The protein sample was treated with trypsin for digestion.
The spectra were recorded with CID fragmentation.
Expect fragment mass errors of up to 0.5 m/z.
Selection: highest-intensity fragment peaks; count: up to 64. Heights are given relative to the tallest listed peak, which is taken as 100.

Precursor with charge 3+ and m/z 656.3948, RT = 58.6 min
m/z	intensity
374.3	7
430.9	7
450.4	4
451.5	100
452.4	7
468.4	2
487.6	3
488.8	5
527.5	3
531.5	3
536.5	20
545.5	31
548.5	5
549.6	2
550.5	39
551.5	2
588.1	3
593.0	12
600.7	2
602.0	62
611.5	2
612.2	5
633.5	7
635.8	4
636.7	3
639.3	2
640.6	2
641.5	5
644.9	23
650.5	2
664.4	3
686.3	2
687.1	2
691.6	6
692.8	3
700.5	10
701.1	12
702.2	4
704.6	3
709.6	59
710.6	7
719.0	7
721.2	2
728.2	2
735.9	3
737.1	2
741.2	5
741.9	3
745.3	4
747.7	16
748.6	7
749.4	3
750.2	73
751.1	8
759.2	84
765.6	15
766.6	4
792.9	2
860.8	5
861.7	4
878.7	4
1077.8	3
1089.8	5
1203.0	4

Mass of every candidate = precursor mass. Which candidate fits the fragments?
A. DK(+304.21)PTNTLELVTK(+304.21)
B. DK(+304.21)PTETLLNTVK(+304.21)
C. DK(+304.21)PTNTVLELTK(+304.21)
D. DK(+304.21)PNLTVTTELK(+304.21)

Answer: B

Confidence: 99%
Explained peaks:
m/z 451.5: y1
m/z 452.4: y1 isotope
m/z 531.5: b2-NH3
m/z 536.5: b7-H2O++
m/z 545.5: b7++
m/z 548.5: b2
m/z 549.6: b2 isotope
m/z 550.5: y2
m/z 551.5: y2 isotope
m/z 593.0: b8-H2O++
m/z 602.0: b8++
m/z 611.5: y8++
m/z 633.5: y3-H2O
m/z 700.5: b10-H2O++
m/z 709.6: b10++
m/z 747.7: y4-H2O
m/z 750.2: b11-H2O++
m/z 759.2: b11++
m/z 765.6: y4
m/z 766.6: y4 isotope
m/z 878.7: y5
m/z 1089.8: b7